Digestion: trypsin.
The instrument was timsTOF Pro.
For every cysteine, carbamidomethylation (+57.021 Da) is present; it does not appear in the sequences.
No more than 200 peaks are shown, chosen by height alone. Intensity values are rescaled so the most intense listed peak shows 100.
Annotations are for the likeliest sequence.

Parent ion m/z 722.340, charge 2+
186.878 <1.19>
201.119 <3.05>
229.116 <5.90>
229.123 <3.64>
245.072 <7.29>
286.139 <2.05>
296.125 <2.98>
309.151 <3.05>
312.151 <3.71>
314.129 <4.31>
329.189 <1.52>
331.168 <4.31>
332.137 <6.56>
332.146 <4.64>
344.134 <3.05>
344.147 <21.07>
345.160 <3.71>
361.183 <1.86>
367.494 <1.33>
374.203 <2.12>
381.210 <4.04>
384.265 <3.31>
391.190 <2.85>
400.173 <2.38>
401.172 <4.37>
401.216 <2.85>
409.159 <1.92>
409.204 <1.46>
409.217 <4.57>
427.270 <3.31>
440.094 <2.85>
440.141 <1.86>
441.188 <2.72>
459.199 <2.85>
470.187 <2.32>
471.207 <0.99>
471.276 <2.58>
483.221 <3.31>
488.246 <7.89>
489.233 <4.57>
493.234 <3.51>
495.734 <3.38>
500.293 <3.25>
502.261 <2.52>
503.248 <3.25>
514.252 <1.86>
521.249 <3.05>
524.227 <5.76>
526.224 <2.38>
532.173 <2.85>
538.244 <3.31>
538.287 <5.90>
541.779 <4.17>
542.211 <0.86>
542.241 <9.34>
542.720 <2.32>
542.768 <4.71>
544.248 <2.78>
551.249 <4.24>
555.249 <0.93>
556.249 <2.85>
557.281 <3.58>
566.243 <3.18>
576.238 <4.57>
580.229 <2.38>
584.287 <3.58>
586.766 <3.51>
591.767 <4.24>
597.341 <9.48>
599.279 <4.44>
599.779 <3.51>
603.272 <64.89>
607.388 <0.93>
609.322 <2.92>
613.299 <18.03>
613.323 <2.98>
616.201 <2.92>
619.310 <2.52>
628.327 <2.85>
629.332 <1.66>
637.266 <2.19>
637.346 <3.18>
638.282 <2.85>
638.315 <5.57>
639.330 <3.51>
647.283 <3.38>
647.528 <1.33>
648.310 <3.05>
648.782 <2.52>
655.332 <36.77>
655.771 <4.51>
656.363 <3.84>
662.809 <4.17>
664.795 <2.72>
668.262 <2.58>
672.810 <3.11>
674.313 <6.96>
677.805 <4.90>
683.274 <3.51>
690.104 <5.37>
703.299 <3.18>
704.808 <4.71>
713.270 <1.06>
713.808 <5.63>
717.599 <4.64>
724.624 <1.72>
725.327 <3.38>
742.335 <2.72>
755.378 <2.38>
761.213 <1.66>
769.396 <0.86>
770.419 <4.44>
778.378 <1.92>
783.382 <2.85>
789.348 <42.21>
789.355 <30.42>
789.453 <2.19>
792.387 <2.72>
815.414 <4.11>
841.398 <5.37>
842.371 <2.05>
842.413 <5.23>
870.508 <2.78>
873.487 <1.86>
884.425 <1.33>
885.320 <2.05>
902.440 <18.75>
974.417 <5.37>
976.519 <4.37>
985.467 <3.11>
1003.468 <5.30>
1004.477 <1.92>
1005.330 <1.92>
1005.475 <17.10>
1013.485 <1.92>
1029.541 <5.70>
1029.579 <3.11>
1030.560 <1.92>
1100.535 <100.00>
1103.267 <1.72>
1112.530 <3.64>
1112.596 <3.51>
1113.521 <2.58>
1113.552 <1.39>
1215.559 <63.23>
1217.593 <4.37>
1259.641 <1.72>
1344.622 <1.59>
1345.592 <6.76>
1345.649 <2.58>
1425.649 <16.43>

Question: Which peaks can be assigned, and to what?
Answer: 201.119 = a2, 229.116 = b2, 314.129 = y3-H2O, 332.146 = y3, 344.147 = b3, 401.216 = internal TLW, 488.246 = y4, 493.234 = y8-H2O++, 514.252 = a5, 524.227 = b5-H2O, 542.241 = b5, 599.279 = y10-H2O++, 599.779 = y10-H2O++ iso1, 603.272 = y5, 613.299 = internal PTLWD, 655.332 = b6, 672.810 = y11++, 769.396 = internal PTLWDR, 789.355 = y6, 841.398 = b7, 884.425 = y7-H2O, 902.440 = y7, 985.467 = y8-H2O, 1003.468 = y8, 1004.477 = y8 iso1, 1100.535 = y9, 1112.530 = b9, 1215.559 = y10, 1344.622 = y11

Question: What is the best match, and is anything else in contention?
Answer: VEDPTLWDRPSE
Confidence in the match: 99%
Could also be: nothing close

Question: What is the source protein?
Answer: Peptide chain release factor 2 (prfB, B8GWM3), residues 36 to 47.

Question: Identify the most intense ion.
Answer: That's y9 at m/z 1100.535, in other words the last 9 residues (PTLWDRPSE), charge 1+.

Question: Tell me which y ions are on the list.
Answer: y3, y4, y5, y6, y7, y8, y9, y10 and y11.